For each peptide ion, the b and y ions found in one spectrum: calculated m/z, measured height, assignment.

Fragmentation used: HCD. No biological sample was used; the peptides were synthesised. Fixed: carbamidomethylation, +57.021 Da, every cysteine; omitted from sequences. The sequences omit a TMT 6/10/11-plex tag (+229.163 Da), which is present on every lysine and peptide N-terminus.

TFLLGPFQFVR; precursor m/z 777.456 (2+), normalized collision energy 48
175.119[7002] y1+
274.187[1300] y2+
331.218[8398] b1+
421.256[400] y3+
478.286[9702] b2+
549.314[900] y4+
591.370[10000] b3+
704.454[3701] b4+
761.476[6802] b5+
793.436[800] y6+
850.457[1700] y7+
963.541[900] y8+
1005.597[400] b7+
1076.625[500] y9+
1223.693[600] y10+

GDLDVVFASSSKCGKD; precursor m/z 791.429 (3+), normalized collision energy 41
287.192[700] b1+
402.219[4399] b2+
491.303[400] y2+
515.303[900] b3+
533.310[300] y5++
548.324[1100] y3+
576.826[300] y6++
620.342[400] y7++
630.330[10000] b4+
663.858[200] y8++
699.377[200] y9++
708.355[1300] y4+
729.398[3701] b5+
772.911[500] y10++
822.445[200] y11++
828.466[2500] b6+
832.967[100] b12++
871.979[200] y12++
912.982[100] b13++
975.535[800] b7+
986.035[100] y14++
1046.572[400] b8+
1065.613[200] y5+
1133.604[200] b9+
1152.645[200] y6+
1239.677[300] y7+
1326.709[400] y8+
1397.746[300] y9+
1544.814[200] y10+

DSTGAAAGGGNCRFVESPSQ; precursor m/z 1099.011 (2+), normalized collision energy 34
147.076[1899] y1+
234.108[2700] y2+
331.161[6401] y3+
345.197[10000] b1+
418.193[2400] y4+
432.229[3701] b2+
533.277[2700] b3+
547.236[100] y5+
590.298[3799] b4+
646.304[200] y6+
661.335[6201] b5+
702.828[1801] b13++
732.373[5801] b6+
776.362[700] b14++
803.410[3999] b7+
825.896[1300] b15++
860.431[1500] b8+
890.418[4399] b16++
917.453[800] b9+
933.934[2000] b17++
949.474[400] y8+
974.474[700] b10+
982.460[300] b18++
1025.976[1100] b19++
1088.517[800] b11+
1109.504[400] y9+
1223.547[100] y10+
1248.548[400] b12+
1280.569[400] y11+
1337.590[600] y12+
1394.612[1600] y13+
1465.649[1200] y14+
1536.686[1200] y15+
1607.723[500] y16+
1650.786[200] b15+
1664.745[700] y17+
1765.792[400] y18+
1779.828[300] b16+
1852.824[800] y19+

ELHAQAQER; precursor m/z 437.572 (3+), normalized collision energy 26
175.119[1700] y1+
304.162[400] y2+
305.182[10000] b3++
316.162[200] y5++
340.700[2900] b4++
351.680[700] y6++
359.213[1500] b1+
404.729[3101] b5++
420.210[900] y7++
432.220[3701] y3+
440.248[900] b6++
472.297[4900] b2+
476.752[1000] y8++
503.257[4800] y4+
568.799[900] b8++
609.356[2300] b3+
631.316[4800] y5+
680.393[900] b4+
702.353[5298] y6+

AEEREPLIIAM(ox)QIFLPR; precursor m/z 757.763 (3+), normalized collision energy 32
175.119[1818] y1+
272.172[2727] y2+
358.200[4546] b4++
385.256[1818] y3+
422.722[10000] b5++
430.250[2727] b2+
527.790[2727] b7++
532.324[2727] y4+
584.332[7271] b8++
640.874[7271] b9++
645.408[2727] y5+
676.393[5454] b10++
749.910[2727] b11++
773.467[3635] y6+
813.940[3635] b12++
856.998[909] y14++
870.482[4546] b13++
920.502[1818] y7+
921.519[2727] y15++
944.016[3635] b14++
991.539[2727] y8+
1000.558[1818] b15++
1104.623[1818] y9+

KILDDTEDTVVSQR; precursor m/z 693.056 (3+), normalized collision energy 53
175.119[10000] y1+
294.218[5298] b1++
303.178[1500] y2+
350.760[1899] b2++
390.210[1700] y3+
407.302[1000] b3++
464.815[3301] b4++
489.278[1300] y4+
522.329[4800] b5++
572.853[700] b6++
587.428[1600] b1+
588.346[400] y5+
637.374[400] b7++
689.394[1600] y6+
694.887[1100] b8++
700.512[300] b2+
804.421[200] y7+
928.623[300] b4+
1034.511[200] y9+
1043.650[400] b5+
1149.538[100] y10+